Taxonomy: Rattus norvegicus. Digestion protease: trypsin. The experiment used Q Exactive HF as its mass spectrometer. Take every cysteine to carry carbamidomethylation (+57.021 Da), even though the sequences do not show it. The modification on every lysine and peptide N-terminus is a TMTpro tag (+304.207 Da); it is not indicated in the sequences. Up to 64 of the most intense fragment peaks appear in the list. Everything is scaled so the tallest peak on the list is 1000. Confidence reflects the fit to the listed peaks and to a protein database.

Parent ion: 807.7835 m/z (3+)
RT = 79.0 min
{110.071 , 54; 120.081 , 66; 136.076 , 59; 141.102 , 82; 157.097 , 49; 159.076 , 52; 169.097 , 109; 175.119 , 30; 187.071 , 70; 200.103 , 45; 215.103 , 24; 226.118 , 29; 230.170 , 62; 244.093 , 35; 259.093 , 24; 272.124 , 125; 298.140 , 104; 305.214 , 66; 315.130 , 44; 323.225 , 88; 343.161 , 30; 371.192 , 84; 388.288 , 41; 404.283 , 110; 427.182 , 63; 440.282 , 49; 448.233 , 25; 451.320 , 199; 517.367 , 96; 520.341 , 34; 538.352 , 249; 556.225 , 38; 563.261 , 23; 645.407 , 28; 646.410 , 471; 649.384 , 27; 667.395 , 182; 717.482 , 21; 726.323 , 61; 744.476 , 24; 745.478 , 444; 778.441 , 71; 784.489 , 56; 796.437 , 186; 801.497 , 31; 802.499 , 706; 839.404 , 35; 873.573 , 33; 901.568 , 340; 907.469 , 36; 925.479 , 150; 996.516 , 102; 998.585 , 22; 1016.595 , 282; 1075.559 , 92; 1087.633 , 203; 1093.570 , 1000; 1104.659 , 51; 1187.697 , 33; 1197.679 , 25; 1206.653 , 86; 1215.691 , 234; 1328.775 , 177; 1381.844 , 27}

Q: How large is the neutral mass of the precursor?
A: 2420.329 Da = 3 × (m/z − 1.00728).

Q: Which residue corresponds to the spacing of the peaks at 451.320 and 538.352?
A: The gap comes to 87.032. The residue that fits is serine (S), residue mass 87.032.

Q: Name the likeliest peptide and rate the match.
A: VLEVGVDAQLPAEEESK (99%)

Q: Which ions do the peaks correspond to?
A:
| m/z | ion |
|---|---|
| 141.102 | int. PA-CO |
| 157.097 | int. VG |
| 159.076 | int. DA-CO |
| 169.097 | int. PA |
| 187.071 | int. DA |
| 200.103 | int. AQ |
| 215.103 | int. VD |
| 259.093 | int. EE |
| 272.124 | int. GVD |
| 298.140 | int. PAE |
| 305.214 | whole tag |
| 315.130 | int. DAQ |
| 343.161 | int. GVDA |
| 371.192 | int. VGVD |
| 404.283 | b1 |
| 427.182 | int. PAEE |
| 451.320 | y1 |
| 517.367 | b2 |
| 520.341 | y2-H2O |
| 538.352 | y2 |
| 556.225 | int. PAEEE |
| 646.410 | b3 |
| 649.384 | y3-H2O |
| 667.395 | y3 |
| 717.482 | a4 |
| 745.478 | b4 |
| 784.489 | b5-H2O |
| 796.437 | y4 |
| 802.499 | b5 |
| 873.573 | a6 |
| 901.568 | b6 |
| 907.469 | y5-H2O |
| 925.479 | y5 |
| 996.516 | y6 |
| 998.585 | b7-H2O |
| 1016.595 | b7 |
| 1075.559 | y7-H2O |
| 1087.633 | b8 |
| 1093.570 | y7 |
| 1187.697 | a9 |
| 1197.679 | b9-H2O |
| 1206.653 | y8 |
| 1215.691 | b9 |
| 1328.775 | b10 |

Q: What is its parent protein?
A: RCG50516, isoform CRA_c (rCG_50516, A6KCK5), residues 28 to 44; it is shared, with other genes numbering 1.

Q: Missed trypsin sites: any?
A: No, none.